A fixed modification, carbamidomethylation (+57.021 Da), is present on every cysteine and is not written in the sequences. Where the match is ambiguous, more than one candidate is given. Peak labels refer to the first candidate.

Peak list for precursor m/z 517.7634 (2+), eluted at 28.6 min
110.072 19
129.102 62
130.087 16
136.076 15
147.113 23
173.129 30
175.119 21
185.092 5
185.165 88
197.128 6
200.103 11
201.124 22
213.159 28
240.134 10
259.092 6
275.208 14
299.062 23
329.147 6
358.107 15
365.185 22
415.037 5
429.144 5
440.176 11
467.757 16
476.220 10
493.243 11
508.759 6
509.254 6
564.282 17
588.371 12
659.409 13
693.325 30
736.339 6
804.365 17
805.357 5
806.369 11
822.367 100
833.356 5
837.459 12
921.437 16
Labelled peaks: 147.113 (y1 +K), 365.185 (y3 +MS), 493.243 (y4 +Q), 564.282 (y5 +A), 693.325 (y6 +E), 822.367 (y7 +E), 921.437 (y8 +V), 213.159 (b2 +LV), 129.102 (y1-H2O), 130.087 (y1-NH3), 476.220 (y4-NH3), 804.365 (y7-H2O), 185.165 (a2), 508.759 (prec-H2O++), 509.254 (prec-NH3++), 200.103 (int. AQ), 259.092 (int. EE), 329.147 (int. EAQ)
Best hit: LVEEAQMSK
Probability correct: 99%
Elemental formula: C43H75N11O16S | Calculated monoisotopic mass: 1033.5114 Da | Precursor error: +0.8 ppm | Explained intensity: 63% | Cleavages seen: 7 of 8 | Protein: Copper-transporting ATPase 2 (ATP7B, P35670) | Protein positions: 902-910 | Organism: Homo sapiens

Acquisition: The sample material stems from Homo sapiens. Proteins were proteolysed with trypsin. Precursor fragmentation: HCD.